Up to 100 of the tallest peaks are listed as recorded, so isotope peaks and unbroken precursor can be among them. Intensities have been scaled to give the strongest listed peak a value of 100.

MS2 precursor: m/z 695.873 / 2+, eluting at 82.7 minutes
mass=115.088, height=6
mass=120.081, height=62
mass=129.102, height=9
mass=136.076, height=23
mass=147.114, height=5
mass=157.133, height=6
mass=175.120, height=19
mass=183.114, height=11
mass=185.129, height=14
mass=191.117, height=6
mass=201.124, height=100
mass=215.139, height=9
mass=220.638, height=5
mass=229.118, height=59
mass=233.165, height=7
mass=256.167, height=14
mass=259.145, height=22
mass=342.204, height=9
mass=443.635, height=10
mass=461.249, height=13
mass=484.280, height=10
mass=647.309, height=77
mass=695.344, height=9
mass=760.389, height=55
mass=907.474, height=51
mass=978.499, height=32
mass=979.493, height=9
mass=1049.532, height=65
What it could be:
1. N[+0.9840]IIAAFIGESQAR [98%]
PTMs: deamidation on N1 | Formula: C61H99N17O20 | Share of listed intensity explained: 82% | Protein: Rubrerythrin (rbr, A0A0B7GXI4) | Measured neutral mass: 1389.731 Da
Assignments: 120.08 Imm-F, 157.13 int. IA-CO, 175.12 y1, 185.13 int. IA, 201.12 a2, 229.12 b2, 256.17 int. IAA, 342.20 b3, 461.25 y4, 484.28 b5, 647.31 y6, 760.39 y7, 907.47 y8, 978.50 y9, 1049.53 y10

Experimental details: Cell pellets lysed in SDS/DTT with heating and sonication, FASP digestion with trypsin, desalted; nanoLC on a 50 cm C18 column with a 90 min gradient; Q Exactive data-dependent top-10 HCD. Experimental condition: material: cell pellet. The peptides come from proteins digested with trypsin. What were the spectra measured on? Q Exactive.